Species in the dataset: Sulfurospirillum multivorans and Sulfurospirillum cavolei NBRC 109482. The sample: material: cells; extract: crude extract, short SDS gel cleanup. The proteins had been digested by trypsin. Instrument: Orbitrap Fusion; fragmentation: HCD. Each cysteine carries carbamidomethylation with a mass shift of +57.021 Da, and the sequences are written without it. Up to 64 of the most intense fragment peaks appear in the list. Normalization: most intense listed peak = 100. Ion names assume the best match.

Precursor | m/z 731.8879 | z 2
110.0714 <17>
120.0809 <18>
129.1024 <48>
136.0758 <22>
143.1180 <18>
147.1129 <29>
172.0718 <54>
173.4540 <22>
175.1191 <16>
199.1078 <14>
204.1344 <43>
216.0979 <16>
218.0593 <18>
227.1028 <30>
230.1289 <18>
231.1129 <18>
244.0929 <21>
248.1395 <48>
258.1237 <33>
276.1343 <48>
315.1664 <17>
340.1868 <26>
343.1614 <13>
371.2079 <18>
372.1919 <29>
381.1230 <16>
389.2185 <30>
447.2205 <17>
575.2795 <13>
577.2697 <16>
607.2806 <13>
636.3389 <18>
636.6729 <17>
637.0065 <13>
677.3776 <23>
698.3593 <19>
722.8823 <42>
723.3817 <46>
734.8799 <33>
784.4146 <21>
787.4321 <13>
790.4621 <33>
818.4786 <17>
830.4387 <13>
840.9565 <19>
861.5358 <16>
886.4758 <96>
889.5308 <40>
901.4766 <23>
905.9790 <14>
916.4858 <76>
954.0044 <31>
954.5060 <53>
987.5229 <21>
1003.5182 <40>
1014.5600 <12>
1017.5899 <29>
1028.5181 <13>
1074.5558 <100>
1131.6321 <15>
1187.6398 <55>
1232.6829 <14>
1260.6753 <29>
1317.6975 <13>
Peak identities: 175.1191 = y1+ +R; 577.2697 = y6+; 886.4758 = y9+ +PLV; 987.5229 = y10+ +T; 1074.5558 = y11+ +S; 1187.6398 = y12+ +I; 276.1343 = b2+ +QF; 389.2185 = b3+ +I; 787.4321 = b7+; 258.1237 = b2-H2O+; 371.2079 = b3-H2O+; 372.1919 = b3-NH3+; 248.1395 = a2+; 722.8823 = parent-H2O++; 120.0809 = imm F; 723.3817 = parent-H2O++ isotope
Best match: QFISTPLVNGSGSR - weak, 60%; QFIASPLVNSSGSR - very weak, 35%
Neutral mass: 1461.761 Da
Further peaks fit a co-eluting peptide: RYPFILVQNEGK, charge 2, m/z 732.41; its peaks: 147.1129 = y1+; 204.1344 = y2+; 447.2205 = y4+; 575.2795 = y5+; 677.3776 = b5+; 790.4621 = b6+; 889.5308 = b7+; 1017.5899 = b8+; 1131.6321 = b9+; 1260.6753 = b10+; 1317.6975 = b11+